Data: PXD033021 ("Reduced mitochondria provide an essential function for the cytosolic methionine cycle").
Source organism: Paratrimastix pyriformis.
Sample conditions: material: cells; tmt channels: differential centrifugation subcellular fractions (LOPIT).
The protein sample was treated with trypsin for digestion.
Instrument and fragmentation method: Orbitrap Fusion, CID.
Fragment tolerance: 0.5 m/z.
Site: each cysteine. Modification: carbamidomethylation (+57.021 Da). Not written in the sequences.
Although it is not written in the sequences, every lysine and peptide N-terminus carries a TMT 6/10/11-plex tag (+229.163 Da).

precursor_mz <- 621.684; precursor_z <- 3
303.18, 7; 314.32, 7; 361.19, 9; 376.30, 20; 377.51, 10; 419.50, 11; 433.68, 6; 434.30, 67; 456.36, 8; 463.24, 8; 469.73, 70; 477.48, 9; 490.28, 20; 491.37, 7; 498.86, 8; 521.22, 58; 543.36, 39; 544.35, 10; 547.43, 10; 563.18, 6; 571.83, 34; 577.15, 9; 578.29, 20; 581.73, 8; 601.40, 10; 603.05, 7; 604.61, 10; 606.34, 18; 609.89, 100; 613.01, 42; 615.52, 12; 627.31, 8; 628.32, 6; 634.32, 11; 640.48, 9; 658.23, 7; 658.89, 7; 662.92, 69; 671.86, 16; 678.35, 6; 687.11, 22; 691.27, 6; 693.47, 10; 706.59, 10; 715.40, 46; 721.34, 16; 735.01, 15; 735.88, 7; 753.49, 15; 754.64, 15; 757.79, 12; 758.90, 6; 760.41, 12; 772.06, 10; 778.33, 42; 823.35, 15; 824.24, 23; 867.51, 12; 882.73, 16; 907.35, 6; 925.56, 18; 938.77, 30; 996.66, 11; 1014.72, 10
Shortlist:
  TNVPLLAFGSISMQR (0.99)
Modified residues: only the fixed ones
Formula: C80[13C]4H140N21[15N]O23S
Share of listed intensity explained: 51%
Backbone bonds with an ion: 8 of 14
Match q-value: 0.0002
Source protein: Uncharacterized protein (PAPYR_175, A0ABQ8UWV8)
Neutral mass: 1862.030 Da
Peak annotations: 434.30: y(3) | 463.24: y(8)(2+) | 469.73: b(7)(2+) | 498.86: y(9)(2+) | 521.22: y(4) | 543.36: b(8)(2+) | 571.83: b(9)(2+) | 603.05: y(11)-H2O(2+) | 615.52: b(10)(2+) | 634.32: y(5) | 662.92: b(11)-H2O(2+) | 671.86: b(11)(2+) | 706.59: b(12)-H2O(2+) | 715.40: b(12)(2+) | 721.34: y(6) | 754.64: b(5) | 772.06: b(13)-H2O(2+) | 778.33: y(7) | 867.51: b(6) | 925.56: y(8) | 938.77: b(7) | 996.66: y(9)